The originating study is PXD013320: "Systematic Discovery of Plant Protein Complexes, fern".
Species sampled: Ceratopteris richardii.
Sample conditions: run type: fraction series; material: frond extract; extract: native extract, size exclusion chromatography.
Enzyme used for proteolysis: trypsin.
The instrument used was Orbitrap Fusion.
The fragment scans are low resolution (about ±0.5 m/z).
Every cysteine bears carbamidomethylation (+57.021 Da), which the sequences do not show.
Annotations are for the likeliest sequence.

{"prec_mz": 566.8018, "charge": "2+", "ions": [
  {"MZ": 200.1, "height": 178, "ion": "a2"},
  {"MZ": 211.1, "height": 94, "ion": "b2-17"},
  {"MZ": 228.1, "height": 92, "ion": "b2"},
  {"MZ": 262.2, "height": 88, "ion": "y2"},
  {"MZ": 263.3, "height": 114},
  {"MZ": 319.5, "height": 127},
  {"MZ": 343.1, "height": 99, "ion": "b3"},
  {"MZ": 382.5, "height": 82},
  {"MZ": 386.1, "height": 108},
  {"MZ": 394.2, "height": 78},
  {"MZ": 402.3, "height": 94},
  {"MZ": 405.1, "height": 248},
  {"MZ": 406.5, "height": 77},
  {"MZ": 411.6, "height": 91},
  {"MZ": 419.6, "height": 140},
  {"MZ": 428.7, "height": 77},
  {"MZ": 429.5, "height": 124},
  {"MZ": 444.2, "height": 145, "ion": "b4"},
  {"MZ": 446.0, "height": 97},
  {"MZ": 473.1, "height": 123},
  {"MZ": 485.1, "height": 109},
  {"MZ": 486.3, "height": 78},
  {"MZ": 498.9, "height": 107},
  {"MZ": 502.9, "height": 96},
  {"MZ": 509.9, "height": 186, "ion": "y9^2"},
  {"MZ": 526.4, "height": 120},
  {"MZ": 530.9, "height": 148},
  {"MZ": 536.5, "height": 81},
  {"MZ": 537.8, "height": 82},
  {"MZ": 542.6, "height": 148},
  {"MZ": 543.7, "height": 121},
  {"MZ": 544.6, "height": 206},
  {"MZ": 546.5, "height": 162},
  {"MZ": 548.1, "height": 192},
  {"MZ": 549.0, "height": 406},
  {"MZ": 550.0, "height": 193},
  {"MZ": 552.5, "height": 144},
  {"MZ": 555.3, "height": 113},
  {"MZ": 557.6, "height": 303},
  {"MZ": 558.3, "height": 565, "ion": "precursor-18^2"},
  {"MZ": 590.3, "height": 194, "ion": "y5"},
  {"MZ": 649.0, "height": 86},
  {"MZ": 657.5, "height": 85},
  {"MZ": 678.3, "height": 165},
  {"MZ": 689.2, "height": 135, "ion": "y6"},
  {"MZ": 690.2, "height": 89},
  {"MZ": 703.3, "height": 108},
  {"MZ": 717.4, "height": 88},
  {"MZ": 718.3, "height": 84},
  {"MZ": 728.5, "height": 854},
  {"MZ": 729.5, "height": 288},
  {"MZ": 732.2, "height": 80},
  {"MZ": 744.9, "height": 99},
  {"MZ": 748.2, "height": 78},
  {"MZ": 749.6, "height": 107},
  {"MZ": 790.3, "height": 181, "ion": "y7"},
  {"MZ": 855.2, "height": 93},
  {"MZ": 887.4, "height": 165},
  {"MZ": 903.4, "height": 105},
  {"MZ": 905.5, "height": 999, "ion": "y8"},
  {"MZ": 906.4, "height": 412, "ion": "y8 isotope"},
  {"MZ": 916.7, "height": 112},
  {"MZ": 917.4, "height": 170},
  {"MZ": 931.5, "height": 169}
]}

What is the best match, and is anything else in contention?
NIDTVNTLSR
Posterior probability: 0.99
Could also be: none found

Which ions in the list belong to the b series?
b2, b3 and b4.

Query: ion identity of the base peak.
m/z 905.5 is identified as y8, representing the last 8 residues (DTVNTLSR), charge 1+.

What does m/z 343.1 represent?
It is b3 at m/z 343.1: the first 3 residues (NID), charge 1+.

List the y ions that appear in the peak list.
y2, y5, y6, y7, y8 and y9.